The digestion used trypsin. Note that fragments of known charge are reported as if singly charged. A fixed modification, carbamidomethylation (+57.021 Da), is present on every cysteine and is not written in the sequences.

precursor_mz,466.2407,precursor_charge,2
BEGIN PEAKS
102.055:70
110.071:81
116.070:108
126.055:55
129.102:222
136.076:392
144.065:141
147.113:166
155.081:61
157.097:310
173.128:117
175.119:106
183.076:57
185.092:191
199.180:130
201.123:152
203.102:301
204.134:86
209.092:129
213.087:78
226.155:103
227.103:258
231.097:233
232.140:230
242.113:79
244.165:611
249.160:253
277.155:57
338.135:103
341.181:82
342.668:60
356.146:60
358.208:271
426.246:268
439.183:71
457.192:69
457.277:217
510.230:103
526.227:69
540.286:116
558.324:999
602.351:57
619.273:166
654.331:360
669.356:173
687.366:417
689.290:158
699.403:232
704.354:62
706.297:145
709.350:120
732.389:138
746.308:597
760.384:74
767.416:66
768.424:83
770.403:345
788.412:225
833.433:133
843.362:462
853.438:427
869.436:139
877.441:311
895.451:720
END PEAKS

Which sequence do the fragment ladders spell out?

Charge 2+ and m/z 466.2407 put the neutral mass of the precursor at 930.467 Da.

Reading from the C-terminal end, the y series starts at water plus a proton (19.018):
y1 147.113: +128.095 = K
y2 244.165: +97.052 = P
y3 358.208: +114.043 = N
y4 457.277: +99.069 = V
y5 558.324: +101.047 = T
y6 687.366: +129.042 = E
y7 788.412: +101.046 = T
The whole peptide (MH+) lies 143.06 above the last y ion, matching T with the terminal +42.01

This spectrum was matched to [+42.0106]-TTETVNPK, which has a computed mass of 930.466 Da.

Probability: 99%
Matched peaks: 102.055 Imm-E | 116.070 a1 | 129.102 y1-H2O | 144.065 b1 | 147.113 y1 | 226.155 y2-H2O | 227.103 b2-H2O | 244.165 y2 | 341.181 y3-NH3 | 356.146 b3-H2O | 358.208 y3 | 457.192 b4-H2O | 457.277 y4 | 558.324 y5 | 669.356 y6-H2O | 687.366 y6 | 770.403 y7-H2O | 788.412 y7